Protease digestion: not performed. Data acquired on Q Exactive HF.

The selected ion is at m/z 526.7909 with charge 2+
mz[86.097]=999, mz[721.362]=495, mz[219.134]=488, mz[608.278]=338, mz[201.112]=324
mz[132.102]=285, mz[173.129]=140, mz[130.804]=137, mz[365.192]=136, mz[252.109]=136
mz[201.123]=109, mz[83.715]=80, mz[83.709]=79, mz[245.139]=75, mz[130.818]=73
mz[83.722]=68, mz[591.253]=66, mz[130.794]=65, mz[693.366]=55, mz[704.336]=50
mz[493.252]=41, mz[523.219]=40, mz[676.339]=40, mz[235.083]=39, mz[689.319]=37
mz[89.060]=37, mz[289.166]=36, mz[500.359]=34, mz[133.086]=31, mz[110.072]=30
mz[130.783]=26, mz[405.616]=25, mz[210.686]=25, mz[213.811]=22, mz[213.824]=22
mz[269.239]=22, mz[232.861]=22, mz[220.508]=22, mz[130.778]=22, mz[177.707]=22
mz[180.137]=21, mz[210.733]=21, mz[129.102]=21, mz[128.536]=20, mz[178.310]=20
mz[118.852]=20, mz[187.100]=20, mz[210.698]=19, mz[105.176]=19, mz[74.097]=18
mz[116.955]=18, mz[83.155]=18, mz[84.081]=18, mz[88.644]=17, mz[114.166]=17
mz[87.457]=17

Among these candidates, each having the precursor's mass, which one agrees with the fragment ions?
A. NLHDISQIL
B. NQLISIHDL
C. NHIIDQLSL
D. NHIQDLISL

It's D: NHIQDLISL. Ion types: b and y; matched: 2 for A, 1 for B, 5 for C and 7 for D.

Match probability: 99%
Annotated peaks: 132.102 is y1; 219.134 is y2; 252.109 is b2; 365.192 is b3; 493.252 is b4; 608.278 is b5; 721.362 is b6; 201.123 is y2-H2O; 235.083 is b2-NH3; 591.253 is b5-NH3; 704.336 is b6-NH3; 693.366 is a6; 86.097 is immonium L/I; 110.072 is immonium H